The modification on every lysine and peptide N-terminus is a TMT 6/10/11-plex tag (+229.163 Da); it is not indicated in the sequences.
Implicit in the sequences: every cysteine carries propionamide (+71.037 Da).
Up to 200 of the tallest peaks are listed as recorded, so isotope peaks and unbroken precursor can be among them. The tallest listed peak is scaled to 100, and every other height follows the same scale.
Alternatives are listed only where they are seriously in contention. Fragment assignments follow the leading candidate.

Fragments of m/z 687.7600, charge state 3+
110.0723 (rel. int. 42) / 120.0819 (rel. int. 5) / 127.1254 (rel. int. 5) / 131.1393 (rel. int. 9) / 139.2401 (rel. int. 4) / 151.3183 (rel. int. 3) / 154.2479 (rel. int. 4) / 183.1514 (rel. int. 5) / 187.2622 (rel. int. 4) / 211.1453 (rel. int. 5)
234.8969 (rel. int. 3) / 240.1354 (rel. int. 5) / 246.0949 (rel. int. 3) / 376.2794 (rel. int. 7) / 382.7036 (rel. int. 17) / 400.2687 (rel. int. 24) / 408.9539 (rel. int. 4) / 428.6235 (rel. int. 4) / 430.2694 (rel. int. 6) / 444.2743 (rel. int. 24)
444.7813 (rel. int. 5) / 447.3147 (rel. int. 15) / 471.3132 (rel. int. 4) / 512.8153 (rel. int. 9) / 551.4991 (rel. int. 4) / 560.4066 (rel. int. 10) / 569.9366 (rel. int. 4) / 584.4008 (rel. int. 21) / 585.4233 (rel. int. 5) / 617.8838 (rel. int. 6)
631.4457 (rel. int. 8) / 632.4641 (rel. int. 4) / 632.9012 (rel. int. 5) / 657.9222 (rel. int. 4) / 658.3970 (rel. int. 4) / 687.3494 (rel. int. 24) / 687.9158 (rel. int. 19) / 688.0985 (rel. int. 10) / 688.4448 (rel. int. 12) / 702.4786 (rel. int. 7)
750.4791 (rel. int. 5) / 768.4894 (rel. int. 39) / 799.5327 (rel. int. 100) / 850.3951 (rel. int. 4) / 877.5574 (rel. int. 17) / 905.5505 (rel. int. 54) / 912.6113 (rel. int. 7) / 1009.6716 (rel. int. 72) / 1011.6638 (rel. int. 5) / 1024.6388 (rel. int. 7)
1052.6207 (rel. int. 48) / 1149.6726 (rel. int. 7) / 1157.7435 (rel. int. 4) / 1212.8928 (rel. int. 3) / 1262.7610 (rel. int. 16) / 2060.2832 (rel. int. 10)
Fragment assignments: 376.2794 [y1+] | 447.3147 [y2+] | 560.4066 [y3+] | 631.4457 [y4+] | 702.4786 [y5+] | 799.5327 [y6+] | 400.2687 [y6++] | 912.6113 [y7+] | 1009.6716 [y8+] | 471.3132 [b3+] | 584.4008 [b4+] | 768.4894 [b6+] | 905.5505 [b7+] | 1052.6207 [b8+] | 1149.6726 [b9+] | 1262.7610 [b10+] | 750.4791 [b6-H2O+] | 444.2743 [b7-H2O++] | 877.5574 [a7+] | 183.1514 [internal LP-CO] | 211.1453 [internal LP] | 240.1354 [internal PAA] | 110.0723 [imm(H)] | 120.0819 [imm(F)] | 127.1254 [reporter] | 131.1393 [reporter]
Rank 1: AGILPSHFPLPAAIAK
Assignment confidence: near certain
Monoisotopic mass: 2060.2552 Da
Bond coverage: 12 of 15
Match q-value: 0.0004
Measured neutral mass: 2060.258 Da
Residues the ladder does not order: A1-I3, P5-S6

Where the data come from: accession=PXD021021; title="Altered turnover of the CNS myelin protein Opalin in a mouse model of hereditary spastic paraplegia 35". The sample derives from Mus musculus. Conditions of this sample: material: brain myelin; mixed conditions: wild type and FA2H knockout at 6, 13 and 17 months. Protease used: trypsin. Spectra from LTQ Orbitrap Velos. Where isotope peaks gave a fragment's charge, it was converted to its singly charged m/z.